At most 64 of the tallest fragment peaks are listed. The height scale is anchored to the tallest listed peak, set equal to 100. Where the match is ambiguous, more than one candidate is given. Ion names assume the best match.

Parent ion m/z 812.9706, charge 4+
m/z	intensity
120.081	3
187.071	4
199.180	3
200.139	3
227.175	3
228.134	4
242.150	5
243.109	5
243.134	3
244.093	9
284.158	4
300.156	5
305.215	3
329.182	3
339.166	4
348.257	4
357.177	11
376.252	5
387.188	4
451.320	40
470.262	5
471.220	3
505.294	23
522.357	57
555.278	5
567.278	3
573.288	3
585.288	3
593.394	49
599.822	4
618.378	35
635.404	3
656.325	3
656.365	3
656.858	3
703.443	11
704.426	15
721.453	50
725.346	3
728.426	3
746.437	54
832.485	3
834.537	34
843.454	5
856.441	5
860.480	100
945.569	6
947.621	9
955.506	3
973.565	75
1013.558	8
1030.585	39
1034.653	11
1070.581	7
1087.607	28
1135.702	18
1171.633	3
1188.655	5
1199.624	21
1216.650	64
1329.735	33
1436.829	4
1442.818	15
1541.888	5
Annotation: y1 +K(tmtpro) = 451.32; y2 +A = 522.36; y3 +A = 593.39; y4 +Q = 721.45; y5 +I = 834.54; y6 +L = 947.62; y7 +S = 1034.65; y8 +T = 1135.70; y11 +DSV = 1436.83; b1 +(tmtpro)-A = 376.25; b2 +E = 505.29; b3 +I = 618.38; b4 +Q = 746.44; b5 +N = 860.48; b6 +L = 973.57; b7 +G = 1030.59; b8 +G = 1087.61; b9 +E = 1216.65; b10 +L = 1329.74; b11 +I = 1442.82; b12 +V = 1541.89; y4-H2O = 703.44; y4-NH3 = 704.43; b4-H2O = 728.43; b5-NH3 = 843.45; b7-NH3 = 1013.56; b8-NH3 = 1070.58; b9-NH3 = 1199.62; a1 = 348.26; a5 = 832.49; a6 = 945.57; a9 = 1188.66; int(GE) = 187.07; int(LI-CO) = 199.18; int(NL-CO) = 200.14; int(LI) = 227.18; int(NL) = 228.13; int(IQ) = 242.15; int(QN) = 243.11; int(EI) = 243.13; int(GGE) = 244.09; int(GEL) = 300.16; int(LGGE) = 357.18; int(SALD) = 387.19; intact tag = 305.22
Candidate peptides:
1) (tmtpro)-AEIQNLGGELIVSALDSVTSLIQAAK(tmtpro) - 99%
Theoretical neutral mass: 3247.8525 Da; Matched intensity: 93%; Bonds covered: 21 of 25; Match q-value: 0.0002; Protein: Catenin alpha 3 (Ctnna3, A0A0G2JX81); Residues: 806-831; Observed mass: 3247.853 Da; Order not fixed by the main ion series: S13-L15, D16-V18

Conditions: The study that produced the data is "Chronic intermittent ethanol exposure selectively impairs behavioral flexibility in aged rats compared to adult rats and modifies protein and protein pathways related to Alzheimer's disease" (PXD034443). The sample originates from Rattus norvegicus. Sample conditions: material: hippocampus; time: young adult (8 weeks old at start); tmt mix: ethanol gavage and water gavage rats; fraction: 1. The protease used was trypsin. The spectra were recorded on Q Exactive HF.